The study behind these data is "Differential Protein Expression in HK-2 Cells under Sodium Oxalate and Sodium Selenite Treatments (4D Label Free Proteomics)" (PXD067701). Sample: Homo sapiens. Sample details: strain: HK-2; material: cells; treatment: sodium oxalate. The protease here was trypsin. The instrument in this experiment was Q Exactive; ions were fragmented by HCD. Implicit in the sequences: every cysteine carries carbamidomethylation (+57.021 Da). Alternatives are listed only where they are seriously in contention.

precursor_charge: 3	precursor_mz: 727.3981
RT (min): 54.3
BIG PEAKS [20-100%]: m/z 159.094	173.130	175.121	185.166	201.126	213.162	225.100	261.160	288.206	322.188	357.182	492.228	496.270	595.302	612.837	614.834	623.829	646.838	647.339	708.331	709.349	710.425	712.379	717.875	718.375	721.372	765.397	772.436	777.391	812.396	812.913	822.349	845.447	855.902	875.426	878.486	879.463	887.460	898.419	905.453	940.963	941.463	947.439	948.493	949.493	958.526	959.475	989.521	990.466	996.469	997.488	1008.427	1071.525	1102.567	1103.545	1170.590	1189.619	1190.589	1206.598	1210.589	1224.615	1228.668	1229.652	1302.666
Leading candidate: TVAHSPTALISGGTDTHLVFR
Confidence: strong, 90%
Chemical formula: C96H154N28O30
Calculated mass: 2179.1386 Da
Precursor error: +15.5 ppm
Matched intensity: 24%
Bond coverage: 9 of 20
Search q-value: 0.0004
Source protein: U3 small nucleolar RNA-associated protein 4 homolog (UTP4, Q969X6)
Residues whose order the peaks leave open: T1-V2, A3-A8, G12-T14, T16-V19
What each peak is:
mz,ion
173.130,a2
175.121,y1
201.126,b2
322.188,y2
595.302,y11++
647.339,b14++
721.372,p-H2O+++
765.397,b8
772.436,y6
878.486,b9
887.460,y7
1102.567,y10
1189.619,y11
1302.666,y12